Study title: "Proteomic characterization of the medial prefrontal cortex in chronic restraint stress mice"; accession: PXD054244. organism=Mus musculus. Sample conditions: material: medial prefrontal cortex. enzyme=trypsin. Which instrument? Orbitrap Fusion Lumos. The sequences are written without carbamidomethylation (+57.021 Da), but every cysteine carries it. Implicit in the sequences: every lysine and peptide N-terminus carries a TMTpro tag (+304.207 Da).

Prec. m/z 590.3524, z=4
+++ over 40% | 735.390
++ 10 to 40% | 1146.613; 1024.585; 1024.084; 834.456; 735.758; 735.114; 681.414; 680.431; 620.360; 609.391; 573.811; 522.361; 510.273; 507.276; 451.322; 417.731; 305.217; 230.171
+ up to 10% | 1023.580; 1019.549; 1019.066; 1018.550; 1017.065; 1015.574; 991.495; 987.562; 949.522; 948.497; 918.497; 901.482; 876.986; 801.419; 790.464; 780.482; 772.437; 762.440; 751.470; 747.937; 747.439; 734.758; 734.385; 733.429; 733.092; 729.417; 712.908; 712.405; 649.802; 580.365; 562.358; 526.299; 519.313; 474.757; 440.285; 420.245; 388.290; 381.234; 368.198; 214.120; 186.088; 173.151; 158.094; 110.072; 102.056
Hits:
1) RAQEELDKVTEK (very strong, 99%)
PTMs: only the fixed ones | Precursor error: +2.9 ppm | Bond coverage: 6 of 11 | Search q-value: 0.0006 | Protein: Brain-enriched guanylate kinase-associated protein (Begain, Q68EF6) | Protein positions: 45-56 | Taxon: Mus musculus | Measured neutral mass: 2357.380 Da
Peak assignments: 102.056: imm. E; 305.217: tag ion; 451.322: y(1); 562.358: y(2)-H2O; 573.811: b(7)++; 580.365: y(2); 681.414: y(3); 772.437: b(4)-NH3; 780.482: y(4); 901.482: b(5)-NH3; 918.497: b(5); 1146.613: b(7)